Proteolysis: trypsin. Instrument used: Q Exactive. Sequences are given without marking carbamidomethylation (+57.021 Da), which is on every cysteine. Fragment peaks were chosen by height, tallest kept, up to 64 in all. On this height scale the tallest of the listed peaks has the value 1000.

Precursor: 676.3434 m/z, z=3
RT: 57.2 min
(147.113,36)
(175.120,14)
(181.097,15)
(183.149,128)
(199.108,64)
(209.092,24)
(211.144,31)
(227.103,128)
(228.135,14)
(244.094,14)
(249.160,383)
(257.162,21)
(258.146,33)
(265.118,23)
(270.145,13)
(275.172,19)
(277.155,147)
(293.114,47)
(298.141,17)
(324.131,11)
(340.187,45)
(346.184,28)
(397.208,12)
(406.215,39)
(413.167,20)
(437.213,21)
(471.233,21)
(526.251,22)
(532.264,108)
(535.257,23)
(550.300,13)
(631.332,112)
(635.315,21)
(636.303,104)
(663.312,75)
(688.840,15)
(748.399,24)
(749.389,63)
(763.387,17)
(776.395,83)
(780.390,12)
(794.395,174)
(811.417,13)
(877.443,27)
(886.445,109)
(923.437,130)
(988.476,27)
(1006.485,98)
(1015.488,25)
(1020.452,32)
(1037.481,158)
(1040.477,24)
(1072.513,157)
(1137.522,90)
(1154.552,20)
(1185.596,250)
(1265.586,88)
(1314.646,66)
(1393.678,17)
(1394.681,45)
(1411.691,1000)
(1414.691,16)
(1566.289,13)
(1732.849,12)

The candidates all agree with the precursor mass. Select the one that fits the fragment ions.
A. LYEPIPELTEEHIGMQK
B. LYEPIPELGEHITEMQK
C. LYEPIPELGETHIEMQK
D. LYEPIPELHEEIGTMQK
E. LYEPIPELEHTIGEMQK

Answer: B
A count of matched b and y ions gives 9 for A, 14 for B, 12 for C, 9 for D and 10 for E.

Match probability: 0.99
Assigned peaks: {"y12": 1411.691, "a2": 249.160, "y10": 1185.596, "y9": 1072.513, "b2": 277.155, "int. EP": 227.103, "int. PI-CO": 183.149, "y7": 886.445, "y5": 636.303, "int. PELGEH": 663.312, "y11": 1314.646, "int. EP-CO": 199.108, "y6": 749.389, "int. YE": 293.114, "int. EPI": 340.187, "y3": 406.215, "y1": 147.113, "y2-NH3": 258.146, "int. PI": 211.144, "y8": 1015.488, "int. EP-H2O": 209.092, "y4": 535.257, "int. YE-CO": 265.118, "int. PELGE": 526.251, "int. LGEH": 437.213, "y2-H2O": 257.162, "y2": 275.172, "y12-H2O": 1393.678, "b14++": 811.417, "int. PELG": 397.208, "y15-H2O": 1732.849, "int. GEH": 324.131}